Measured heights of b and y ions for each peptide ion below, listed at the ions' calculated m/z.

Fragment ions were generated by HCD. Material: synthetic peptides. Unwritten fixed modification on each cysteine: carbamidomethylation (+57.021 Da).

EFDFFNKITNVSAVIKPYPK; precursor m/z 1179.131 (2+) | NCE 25
244.166	26	y2
504.282	100	y4
539.214	10	b4
632.377	40	y5
686.282	16	b5
800.325	13	b6
844.529	17	y7
915.566	20	y8
983.562	50	y17++
1002.598	38	y9
1041.504	23	b8
1057.552	18	b18++
1114.609	23	y19++
1215.710	22	y11
1316.757	43	y12
1355.663	17	b11
1429.841	46	y13
1557.936	12	y14
1725.885	23	b15
1853.980	27	b16

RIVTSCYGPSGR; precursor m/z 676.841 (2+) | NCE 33
175.119	68	y1
416.225	16	y4
473.247	22	y5
717.371	23	b6
880.435	45	b7
883.373	17	y8
937.456	56	b8
984.420	43	y9
1083.489	49	y10
1121.541	20	b10
1178.562	33	b11
1196.573	100	y11

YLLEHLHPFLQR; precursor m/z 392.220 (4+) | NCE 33
175.119	32	y1
277.155	4	b2
303.178	17	y2
304.180	3	y7+++
330.695	37	y5++
349.866	3	y8+++
392.881	2	y9+++
399.224	9	y6++
416.262	60	y3
430.575	3	y10+++
455.767	2	y7++
524.296	12	y8++
563.330	58	y4
588.817	8	y9++
645.359	8	y10++
656.340	2	b5
660.383	100	y5
769.424	2	b6
797.442	41	y6
910.526	14	y7